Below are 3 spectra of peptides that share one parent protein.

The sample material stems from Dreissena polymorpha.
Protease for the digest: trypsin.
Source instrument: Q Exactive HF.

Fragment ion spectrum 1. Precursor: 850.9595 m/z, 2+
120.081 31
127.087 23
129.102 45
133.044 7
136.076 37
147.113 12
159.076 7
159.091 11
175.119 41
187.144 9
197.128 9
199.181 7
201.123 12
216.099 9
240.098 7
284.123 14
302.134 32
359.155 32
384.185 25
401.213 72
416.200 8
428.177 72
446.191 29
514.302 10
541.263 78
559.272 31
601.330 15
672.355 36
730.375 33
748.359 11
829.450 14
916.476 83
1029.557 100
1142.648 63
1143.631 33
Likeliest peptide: [Acetyl]-TSAGSLIISVESLPER
Match probability: 99%
Other contenders: nothing close
Fragment ions:
120.081 31 n/a
127.087 23 n/a
129.102 45 n/a
133.044 7 n/a
136.076 37 n/a
147.113 12 n/a
159.076 7 internal SA
159.091 11 n/a
175.119 41 y1
187.144 9 n/a
197.128 9 n/a
199.181 7 n/a
201.123 12 internal SL
216.099 9 internal SAG
240.098 7 n/a
284.123 14 b3-H2O
302.134 32 b3
359.155 32 b4
384.185 25 y3-NH3
401.213 72 y3
416.200 8 n/a
428.177 72 b5-H2O
446.191 29 b5
514.302 10 y4
541.263 78 b6-H2O
559.272 31 b6
601.330 15 y5
672.355 36 b7
730.375 33 y6
748.359 11 n/a
829.450 14 y7
916.476 83 y8
1029.557 100 y9
1142.648 63 y10
1143.631 33 n/a

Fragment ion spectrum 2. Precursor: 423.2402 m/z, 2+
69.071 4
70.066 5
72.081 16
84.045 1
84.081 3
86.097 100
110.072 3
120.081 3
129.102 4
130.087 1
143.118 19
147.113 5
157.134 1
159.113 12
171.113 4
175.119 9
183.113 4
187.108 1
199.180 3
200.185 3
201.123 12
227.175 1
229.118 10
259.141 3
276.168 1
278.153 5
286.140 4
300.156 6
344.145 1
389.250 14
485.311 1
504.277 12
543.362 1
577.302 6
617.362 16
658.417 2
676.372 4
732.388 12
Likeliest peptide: IDIDLTR
Match probability: 99%
Other contenders: nothing close
Fragment ions:
69.071 4 n/a
70.066 5 n/a
72.081 16 n/a
84.045 1 n/a
84.081 3 n/a
86.097 100 L/I immonium
110.072 3 n/a
120.081 3 n/a
129.102 4 n/a
130.087 1 n/a
143.118 19 n/a
147.113 5 n/a
157.134 1 n/a
159.113 12 n/a
171.113 4 n/a
175.119 9 y1
183.113 4 n/a
187.108 1 n/a
199.180 3 n/a
200.185 3 n/a
201.123 12 a2
227.175 1 n/a
229.118 10 b2
259.141 3 y2-NH3
276.168 1 y2
278.153 5 n/a
286.140 4 n/a
300.156 6 n/a
344.145 1 internal DID
389.250 14 y3
485.311 1 n/a
504.277 12 y4
543.362 1 n/a
577.302 6 n/a
617.362 16 y5
658.417 2 n/a
676.372 4 n/a
732.388 12 y6

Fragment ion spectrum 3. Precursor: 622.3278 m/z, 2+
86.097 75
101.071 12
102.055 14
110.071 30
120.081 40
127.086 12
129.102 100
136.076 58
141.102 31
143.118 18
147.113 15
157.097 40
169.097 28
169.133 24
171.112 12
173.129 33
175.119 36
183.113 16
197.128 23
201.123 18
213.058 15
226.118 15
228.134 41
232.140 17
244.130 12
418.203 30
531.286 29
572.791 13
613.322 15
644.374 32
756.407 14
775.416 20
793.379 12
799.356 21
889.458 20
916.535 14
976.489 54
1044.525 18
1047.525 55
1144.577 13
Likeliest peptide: VPASNMLLGEGR
Match probability: 99%
Other contenders: nothing close
Fragment ions:
86.097 75 L/I immonium
101.071 12 n/a
102.055 14 E immonium
110.071 30 n/a
120.081 40 n/a
127.086 12 n/a
129.102 100 n/a
136.076 58 n/a
141.102 31 internal PA-CO
143.118 18 internal LG-CO
147.113 15 n/a
157.097 40 n/a
169.097 28 internal PA
169.133 24 a2
171.112 12 internal LG
173.129 33 n/a
175.119 36 y1
183.113 16 n/a
197.128 23 b2
201.123 18 n/a
213.058 15 n/a
226.118 15 n/a
228.134 41 n/a
232.140 17 y2
244.130 12 n/a
418.203 30 y4
531.286 29 y5
572.791 13 y11++
613.322 15 prec-H2O++
644.374 32 y6
756.407 14 n/a
775.416 20 y7
793.379 12 n/a
799.356 21 n/a
889.458 20 y8
916.535 14 n/a
976.489 54 y9
1044.525 18 n/a
1047.525 55 y10
1144.577 13 y11

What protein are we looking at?
Acyl-CoA dehydrogenase (DPMN_187919, A0A9D4DPW6).

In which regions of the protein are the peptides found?
TSAGSLIISVESLPER (2-17), VPASNMLLGEGR (249-260), IDIDLTR (320-326).

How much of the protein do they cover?
Coverage 8% (35/416 residues).